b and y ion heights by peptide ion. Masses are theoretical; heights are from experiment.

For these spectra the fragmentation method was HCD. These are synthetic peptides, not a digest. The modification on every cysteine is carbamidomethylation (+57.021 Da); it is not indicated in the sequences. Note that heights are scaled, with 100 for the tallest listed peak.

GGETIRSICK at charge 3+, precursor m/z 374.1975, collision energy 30
439.250 [100](y7++)  115.050 [36](b2)  307.143 [36](y2)  147.113 [28](y1)  388.726 [25](y6++)  503.771 [25](y8++)
332.184 [23](y5++)  532.282 [14](y9++)  663.361 [12](y5)  507.260 [9](y4)  776.445 [6](y6)  877.492 [5](y7)
244.093 [4](b3)  420.228 [3](y3)

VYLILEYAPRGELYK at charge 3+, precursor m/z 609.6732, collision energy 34
263.139 [100](b2)  669.856 [90](y11++)  1096.579 [50](y9)  862.478 [44](y7)  726.398 [42](y12++)  1225.621 [42](y10)
1338.705 [39](y11)  782.940 [36](y13++)  147.113 [32](y1)  613.314 [31](y10++)  933.515 [29](y8)  376.223 [27](b3)
548.793 [25](y9++)  310.176 [20](y2)  609.324 [10](y5)  864.472 [9](y14++)  609.848 [7](b10++)  423.260 [6](y3)
467.261 [6](y8++)  1451.789 [4](y12)  765.425 [3](y6)  431.743 [2](y7++)  731.434 [2](b6)  759.422 [2](b13++)

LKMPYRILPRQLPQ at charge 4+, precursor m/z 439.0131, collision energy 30
503.974 [100](b12+++)  466.280 [97](b11+++)  244.129 [44](y2)  242.186 [43](b2)  698.916 [42](b11++)  147.076 [28](y1)
373.227 [25](b3)  690.909 [16](y11++)  642.383 [12](y10++)  755.458 [12](b12++)  423.594 [5](b10+++)  428.591 [5](y10+++)
451.768 [4](b7++)  460.942 [4](y11+++)  508.310 [4](b8++)  395.226 [2](b6++)  556.836 [2](b9++)  560.851 [2](y9++)
357.213 [1](y3)

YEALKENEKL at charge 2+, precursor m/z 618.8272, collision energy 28
293.113 [100](b2)  944.541 [78](y8)  364.150 [62](b3)  472.774 [47](y8++)  760.420 [45](y6)  977.457 [35](b8)
537.295 [28](y9++)  873.504 [26](y7)  260.197 [25](y2)  553.280 [25](b9++)  632.325 [21](y5)  1073.584 [12](y9)
477.234 [10](b4)  503.282 [8](y4)  734.372 [8](b6)  848.415 [7](b7)  132.102 [4](y1)  389.239 [3](y3)
437.256 [3](y7++)  605.329 [3](b5)  380.714 [2](y6++)  1105.552 [2](b9)

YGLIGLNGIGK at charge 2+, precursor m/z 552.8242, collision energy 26
658.388 [100](y7)  334.176 [56](b3)  771.472 [47](y8)  221.092 [28](b2)  941.578 [14](y10)  204.134 [9](y2)
488.283 [8](y5)  601.367 [8](y6)  447.260 [7](b4)  884.556 [7](y9)  442.782 [5](y9++)  374.240 [4](y4)
386.240 [4](y8++)  504.282 [2](b5)  147.113 [1](y1)  317.218 [1](y3)

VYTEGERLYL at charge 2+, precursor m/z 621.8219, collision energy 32
980.505 [100](y8)  750.414 [43](y6)  879.457 [30](y7)  263.139 [22](b2)  1143.568 [16](y9)  835.394 [7](b7)
564.350 [6](y4)  948.479 [6](b8)  132.102 [5](y1)  364.187 [4](b3)  295.165 [3](y2)  1111.542 [3](b9)
693.393 [2](y5)

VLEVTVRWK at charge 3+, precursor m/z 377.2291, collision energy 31
689.409 [100](y5)  788.478 [68](y6)  588.362 [26](y4)  489.293 [24](y3)  917.520 [23](y7)  345.208 [16](y5++)
147.113 [15](y1)  394.742 [13](y6++)  213.160 [11](b2)  459.264 [10](y7++)  515.806 [9](y8++)  333.192 [4](y2)
492.287 [3](b8++)

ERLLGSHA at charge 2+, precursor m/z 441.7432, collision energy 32
656.373 [100](b6)  227.114 [26](y2)  569.341 [22](b5)  397.219 [17](b7++)  371.167 [9](y4)  286.151 [8](b2)
377.222 [7](y7++)  512.319 [7](b4)  484.251 [5](y5)  597.336 [5](y6)  399.235 [4](b3)  314.146 [2](y3)